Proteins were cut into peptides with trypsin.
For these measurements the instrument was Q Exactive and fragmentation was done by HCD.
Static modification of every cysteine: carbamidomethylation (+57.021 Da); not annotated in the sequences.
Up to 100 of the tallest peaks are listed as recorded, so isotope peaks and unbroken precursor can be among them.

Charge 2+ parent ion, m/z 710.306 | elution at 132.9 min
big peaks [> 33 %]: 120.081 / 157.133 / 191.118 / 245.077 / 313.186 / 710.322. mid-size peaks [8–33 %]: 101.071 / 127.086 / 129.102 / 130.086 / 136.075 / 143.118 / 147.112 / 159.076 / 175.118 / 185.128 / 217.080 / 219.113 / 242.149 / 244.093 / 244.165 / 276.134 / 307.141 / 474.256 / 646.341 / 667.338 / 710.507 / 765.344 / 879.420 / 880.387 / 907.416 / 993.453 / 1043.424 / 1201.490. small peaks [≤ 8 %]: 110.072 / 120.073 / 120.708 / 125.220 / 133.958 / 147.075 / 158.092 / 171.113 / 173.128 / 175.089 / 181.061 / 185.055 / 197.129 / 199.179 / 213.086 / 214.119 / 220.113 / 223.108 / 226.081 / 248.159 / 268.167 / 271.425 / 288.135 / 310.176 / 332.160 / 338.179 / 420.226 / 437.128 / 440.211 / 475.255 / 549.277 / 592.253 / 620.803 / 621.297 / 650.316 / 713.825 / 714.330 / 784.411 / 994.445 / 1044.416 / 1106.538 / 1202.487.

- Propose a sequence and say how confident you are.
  {"AFGTYDDTEICK": "99%"}

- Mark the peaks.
  120.081 immonium F | 191.118 a2 | 136.075 immonium Y | 219.113 b2 | 307.141 y2 | 129.102 y1-H2O | 147.112 y1 | 1201.490 y10 | 880.387 y7 | 1043.424 y8 | 217.080 int. DT | 130.086 y1-NH3 | 159.076 int. GT | 765.344 y6 | 276.134 b3 | 420.226 y3 | 592.253 y10-H2O 2+ | 650.316 y5 | 1202.487 y10 iso1 | 549.277 y4

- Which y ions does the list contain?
  y1, y2, y3, y4, y5, y6, y7, y8 and y10.

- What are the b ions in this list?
  b2 and b3.

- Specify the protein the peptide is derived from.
  Ribosome maturation protein SBDS (TRIADDRAFT_28466, B3S4K1, Trichoplax adhaerens), residues 74 to 85.

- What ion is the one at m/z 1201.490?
  The ion y10 accounts for m/z 1201.490: the last 10 residues (GTYDDTEICK), charge 1+.